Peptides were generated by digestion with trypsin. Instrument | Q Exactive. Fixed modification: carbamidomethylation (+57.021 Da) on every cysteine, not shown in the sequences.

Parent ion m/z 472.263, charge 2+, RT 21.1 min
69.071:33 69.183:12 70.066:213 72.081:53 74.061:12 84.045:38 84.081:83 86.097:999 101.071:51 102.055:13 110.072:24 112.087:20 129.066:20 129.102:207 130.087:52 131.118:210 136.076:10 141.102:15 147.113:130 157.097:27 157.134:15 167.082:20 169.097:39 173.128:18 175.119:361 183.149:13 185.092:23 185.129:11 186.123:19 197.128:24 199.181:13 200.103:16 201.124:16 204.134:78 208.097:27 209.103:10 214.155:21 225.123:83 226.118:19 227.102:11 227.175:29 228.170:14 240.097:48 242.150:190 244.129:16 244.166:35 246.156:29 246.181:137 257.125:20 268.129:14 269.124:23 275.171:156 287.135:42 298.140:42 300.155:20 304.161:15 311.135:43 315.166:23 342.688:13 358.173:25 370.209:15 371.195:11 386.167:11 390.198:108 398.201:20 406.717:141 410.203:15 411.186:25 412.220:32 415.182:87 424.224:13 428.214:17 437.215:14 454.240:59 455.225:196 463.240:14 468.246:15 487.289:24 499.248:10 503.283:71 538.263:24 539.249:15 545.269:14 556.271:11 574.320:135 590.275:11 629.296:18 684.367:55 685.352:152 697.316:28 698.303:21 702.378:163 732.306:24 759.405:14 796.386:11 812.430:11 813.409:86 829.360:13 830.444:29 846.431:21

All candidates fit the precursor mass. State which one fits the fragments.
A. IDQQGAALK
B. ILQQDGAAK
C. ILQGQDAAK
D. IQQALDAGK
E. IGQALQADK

D fits best. A count of matched b and y ions gives 2 for A, 3 for B, 3 for C, 10 for D and 4 for E.

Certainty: near certain, 99%
Peak identities:
147.113 → y1 +K
204.134 → y2 +G
275.171 → y3 +A
390.198 → y4 +D
503.283 → y5 +L
574.320 → y6 +A
702.378 → y7 +Q
830.444 → y8 +Q
242.150 → b2 +IQ
370.209 → b3 +Q
129.102 → y1-H2O
130.087 → y1-NH3
186.123 → y2-H2O
684.367 → y7-H2O
685.352 → y7-NH3
342.688 → y7-H2O^2+
812.430 → y8-H2O
813.409 → y8-NH3
406.717 → y8-H2O^2+
225.123 → b2-NH3
424.224 → b4-NH3
214.155 → a2
129.066 → int(AG)
157.134 → int(AL-CO)
185.129 → int(AL)
200.103 → int(QA)
257.125 → int(QQ)
300.155 → int(ALD)
371.195 → int(ALDA)
428.214 → int(QALD)
84.045 → immonium Q-NH3
84.081 → immonium K-NH3
86.097 → immonium L/I
101.071 → immonium Q